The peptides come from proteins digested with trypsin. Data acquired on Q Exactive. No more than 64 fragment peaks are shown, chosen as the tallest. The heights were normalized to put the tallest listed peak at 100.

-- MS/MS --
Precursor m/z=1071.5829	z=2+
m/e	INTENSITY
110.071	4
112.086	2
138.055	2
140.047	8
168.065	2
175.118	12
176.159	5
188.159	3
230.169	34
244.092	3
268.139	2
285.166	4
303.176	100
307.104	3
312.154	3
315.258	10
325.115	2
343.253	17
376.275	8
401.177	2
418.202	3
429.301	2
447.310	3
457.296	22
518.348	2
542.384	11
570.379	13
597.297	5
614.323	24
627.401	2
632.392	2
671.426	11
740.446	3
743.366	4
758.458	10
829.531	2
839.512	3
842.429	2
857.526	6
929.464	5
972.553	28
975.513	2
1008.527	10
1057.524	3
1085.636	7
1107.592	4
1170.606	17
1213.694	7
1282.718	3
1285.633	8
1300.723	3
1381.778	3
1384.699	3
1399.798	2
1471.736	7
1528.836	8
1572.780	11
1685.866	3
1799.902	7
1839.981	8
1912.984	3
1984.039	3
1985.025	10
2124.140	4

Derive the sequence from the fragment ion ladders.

A neutral mass of 2141.151 Da follows from the precursor at m/z 1071.5829 with charge 2+.

From a start of water plus a proton (19.018), the y ions read from the C-terminal end:
y1 175.118: +156.100 = R
y2 303.176: +128.058 = Q
y3 418.202: +115.026 = D
y5 614.323: +196.121 = tentatively P + V, order unknown
y6 743.366: +129.043 = E
y7 842.429: +99.063 = V
y8 929.464: +87.035 = S
y9 1057.524: +128.060 = Q
y10 1170.606: +113.082 = L/I
y11 1285.633: +115.027 = D
y12 1384.699: +99.066 = V
y13 1471.736: +87.037 = S
y14 1572.780: +101.044 = T
y15 1685.866: +113.086 = L/I
y16 1799.902: +114.036 = N
Taking the last y ion from MH+ leaves 342.26 = L/I with the terminal +229.16

From the N-terminus, the b series, with one proton (1.007) as its origin:
b1 343.253: +342.246 = L/I with the terminal +229.16
b2 457.296: +114.043 = N
b3 570.379: +113.083 = L/I
b4 671.426: +101.047 = T
b5 758.458: +87.032 = S
b6 857.526: +99.068 = V
b7 972.553: +115.027 = D
b8 1085.636: +113.083 = L/I
b9 1213.694: +128.058 = Q
b10 1300.723: +87.029 = S
b11 1399.798: +99.075 = V
b12 1528.836: +129.038 = E
b 1839.981: +311.145 = a gap of unknown composition
MH+ - H2O - last b ion: 284.17 = tentatively Q + R, order unknown

That gives (+229.16)-LNLTSVDLQSVE{196.121}DQR; these steps do not settle the rest. I and L are not distinguished.

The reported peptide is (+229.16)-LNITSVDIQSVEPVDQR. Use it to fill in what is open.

- PV: calculated 196.121, observed 196.121
The peptide's calculated mass is 2141.153 Da.

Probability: 99%
Labelled peaks: [(175.118, "y1+ +R"), (303.176, "y2+ +Q"), (418.202, "y3+ +D"), (614.323, "y5+ +PV"), (743.366, "y6+ +E"), (842.429, "y7+ +V"), (929.464, "y8+ +S"), (1057.524, "y9+ +Q"), (1170.606, "y10+ +I"), (1285.633, "y11+ +D"), (1384.699, "y12+ +V"), (1471.736, "y13+ +S"), (1572.780, "y14+ +T"), (1685.866, "y15+ +I"), (1799.902, "y16+ +N"), (343.253, "b1+ +(+229.16)-L"), (457.296, "b2+ +N"), (570.379, "b3+ +I"), (671.426, "b4+ +T"), (758.458, "b5+ +S"), (857.526, "b6+ +V"), (972.553, "b7+ +D"), (1085.636, "b8+ +I"), (1213.694, "b9+ +Q"), (1300.723, "b10+ +S"), (1399.798, "b11+ +V"), (1528.836, "b12+ +E"), (1839.981, "b15+ +PVD"), (285.166, "y2-H2O+"), (401.177, "y3-NH3+"), (597.297, "y5-NH3+"), (740.446, "b5-H2O+"), (839.512, "b6-H2O+"), (1282.718, "b10-H2O+"), (1381.778, "b11-H2O+"), (315.258, "a1+"), (429.301, "a2+"), (542.384, "a3+"), (829.531, "a6+"), (244.092, "internal-DQ"), (312.154, "internal-PVD"), (112.086, "imm. R-NH3"), (230.169, "whole tag")]